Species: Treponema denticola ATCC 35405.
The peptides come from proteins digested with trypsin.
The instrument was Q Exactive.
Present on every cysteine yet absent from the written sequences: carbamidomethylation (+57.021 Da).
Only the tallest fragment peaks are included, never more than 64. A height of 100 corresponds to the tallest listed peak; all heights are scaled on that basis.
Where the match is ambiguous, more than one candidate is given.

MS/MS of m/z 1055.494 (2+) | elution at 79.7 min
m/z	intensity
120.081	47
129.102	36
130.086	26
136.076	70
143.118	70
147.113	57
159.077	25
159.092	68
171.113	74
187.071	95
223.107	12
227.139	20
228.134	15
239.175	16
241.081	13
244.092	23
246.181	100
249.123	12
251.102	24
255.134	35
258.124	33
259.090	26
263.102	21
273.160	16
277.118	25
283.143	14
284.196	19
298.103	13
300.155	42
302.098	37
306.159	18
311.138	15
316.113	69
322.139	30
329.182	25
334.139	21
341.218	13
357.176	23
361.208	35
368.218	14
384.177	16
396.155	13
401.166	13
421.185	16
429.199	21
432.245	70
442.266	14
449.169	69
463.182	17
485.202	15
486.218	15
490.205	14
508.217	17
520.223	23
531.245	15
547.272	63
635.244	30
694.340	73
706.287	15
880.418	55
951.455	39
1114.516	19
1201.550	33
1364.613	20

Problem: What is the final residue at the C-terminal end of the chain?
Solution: Residue: lysine (K).

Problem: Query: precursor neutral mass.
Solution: 2108.973 Da; that is (m/z − 1.00728) times 2.

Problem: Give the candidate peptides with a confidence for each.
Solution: GLIGEEFYSYAWFDADVK
Estimated confidence: 99%

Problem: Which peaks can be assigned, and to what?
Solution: y2 = 246.181; int(GE) = 187.071; b2 = 171.113; y6 = 694.340; a2 = 143.118; y4 = 432.245; imm. Y = 136.076; int(GEE) = 316.113; int(FDAD) = 449.169; imm. W = 159.092; y5 = 547.272; y1 = 147.113; y7 = 880.418; imm. F = 120.081; int(IGE) = 300.155; y8 = 951.455; int(DAD) = 302.098; y1-H2O = 129.102; y3 = 361.208; y10 = 1201.550; int(AW) = 258.124; int(SYA) = 322.139; int(EE) = 259.090; y1-NH3 = 130.086; int(GE-CO) = 159.077; int(EF) = 277.118; int(YS) = 251.102; int(FDA) = 334.139; int(FD) = 263.102; int(IGEE) = 429.199; y11 = 1364.613; y9 = 1114.516; b3 = 284.196; int(SYAW) = 508.217; int(GEEF) = 463.182; int(YAW) = 421.185; int(YSYA) = 485.202; int(FY) = 311.138; int(FY-CO) = 283.143; int(DADV) = 401.166; b4 = 341.218; int(GEE-H2O) = 298.103; int(EE-H2O) = 241.081; int(EF-CO) = 249.123; int(YS-CO) = 223.107